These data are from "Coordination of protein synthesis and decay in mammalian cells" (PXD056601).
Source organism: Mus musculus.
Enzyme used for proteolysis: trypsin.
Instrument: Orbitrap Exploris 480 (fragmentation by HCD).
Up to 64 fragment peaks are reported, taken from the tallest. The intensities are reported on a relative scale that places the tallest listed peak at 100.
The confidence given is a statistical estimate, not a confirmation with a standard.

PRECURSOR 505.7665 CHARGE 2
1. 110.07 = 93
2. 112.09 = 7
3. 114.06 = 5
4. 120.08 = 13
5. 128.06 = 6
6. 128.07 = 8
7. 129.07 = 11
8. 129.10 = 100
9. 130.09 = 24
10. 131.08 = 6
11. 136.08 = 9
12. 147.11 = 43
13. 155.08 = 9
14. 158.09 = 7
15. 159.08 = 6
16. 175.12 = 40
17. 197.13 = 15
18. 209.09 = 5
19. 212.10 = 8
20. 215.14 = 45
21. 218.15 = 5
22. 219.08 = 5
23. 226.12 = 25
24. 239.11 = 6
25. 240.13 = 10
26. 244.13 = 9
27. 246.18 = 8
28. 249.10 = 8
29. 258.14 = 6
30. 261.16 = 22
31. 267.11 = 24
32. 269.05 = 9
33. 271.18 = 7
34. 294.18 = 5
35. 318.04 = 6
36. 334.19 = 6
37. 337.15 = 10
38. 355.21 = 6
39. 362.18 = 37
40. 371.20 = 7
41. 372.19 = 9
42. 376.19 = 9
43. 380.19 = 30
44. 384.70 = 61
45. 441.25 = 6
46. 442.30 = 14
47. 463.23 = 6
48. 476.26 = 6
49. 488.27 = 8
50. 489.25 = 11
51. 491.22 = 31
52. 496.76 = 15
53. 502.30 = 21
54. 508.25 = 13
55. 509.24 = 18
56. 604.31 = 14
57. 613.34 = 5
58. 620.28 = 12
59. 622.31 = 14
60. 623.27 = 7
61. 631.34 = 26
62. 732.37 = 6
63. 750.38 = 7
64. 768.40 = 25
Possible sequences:
#1 EIHELQNK, 0.99
Monoisotopic mass: 1009.5193 Da
Mass error: -0.8 ppm
Intensity explained: 67%
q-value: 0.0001
Protein's organism: Mus musculus
Observed mass: 1009.518 Da
Fragment matches: H immonium 110.07, y1-18 129.10, y1-17 130.09, y1 147.11, a2 215.14, internal HE-28 239.11, y2-17 244.13, internal HE-18 249.10, y2 261.16, internal HE 267.11, b3-18 362.18, y3-17 372.19, y6-17(2+) 376.19, b3 380.19, y6(2+) 384.70, y7(2+) 441.25, b4-18 491.22, p-18(2+) 496.76, y4 502.30, internal HELQ 508.25, b4 509.24, b5-18 604.31, y5-18 613.34, y5 631.34, b6-18 732.37, b6 750.38, y6 768.40